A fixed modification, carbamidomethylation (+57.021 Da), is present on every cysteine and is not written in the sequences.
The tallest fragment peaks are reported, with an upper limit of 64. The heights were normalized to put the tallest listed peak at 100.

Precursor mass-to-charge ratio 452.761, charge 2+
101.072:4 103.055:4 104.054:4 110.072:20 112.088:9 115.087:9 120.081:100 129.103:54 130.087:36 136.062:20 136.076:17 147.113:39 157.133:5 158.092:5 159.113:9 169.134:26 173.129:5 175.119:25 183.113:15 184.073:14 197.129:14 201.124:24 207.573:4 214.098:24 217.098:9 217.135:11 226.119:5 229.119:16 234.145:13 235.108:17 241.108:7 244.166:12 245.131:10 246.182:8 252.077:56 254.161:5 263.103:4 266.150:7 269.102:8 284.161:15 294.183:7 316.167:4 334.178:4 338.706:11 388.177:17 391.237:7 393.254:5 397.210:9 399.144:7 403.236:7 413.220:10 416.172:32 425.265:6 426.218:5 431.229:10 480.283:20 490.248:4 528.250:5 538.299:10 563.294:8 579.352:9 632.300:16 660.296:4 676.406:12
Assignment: IDPVSFVK
Est. probability: 0.99
Close rivals: none close
Formula: C43H69N9O12 | Calculated monoisotopic mass: 903.5066 Da | Explained intensity: 41% | Bonds covered: 6 of 7 | Protein: Mitochondrial outer membrane protein porin (B7H23.070, P07144) | Protein positions: 227-234 | Species: Neurospora crassa | Measured neutral mass: 903.507 Da | Order taken from the database: I1-D2
Ion assignments: y1+ +K (147.113), y2+ +V (246.182), y3+ +F (393.254), y4+ +S (480.283), y5+ +V (579.352), y6+ +P (676.406), y6++ (338.706), b2+ +ID (229.119), y1-H2O+ (129.103), y1-NH3+ (130.087), a2+ (201.124), PVS-H2O internal (266.150), PVS internal (284.161), VSF-H2O internal (316.167), VSF internal (334.178), PVSF internal (431.229), imm F (120.081)

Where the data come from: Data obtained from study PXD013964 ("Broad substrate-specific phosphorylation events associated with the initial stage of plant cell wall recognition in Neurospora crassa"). Derived from Neurospora crassa. The sample: strain: FGSC 2489; genotype: wild type; medium: Vogel's salts, pre-grown on 2% sucrose; treatment: D-xylose; dose: 2 mM; time: 2 minute; extract: IMAC phosphopeptide enrichment. Digestion protease: trypsin. Data were collected on Q Exactive.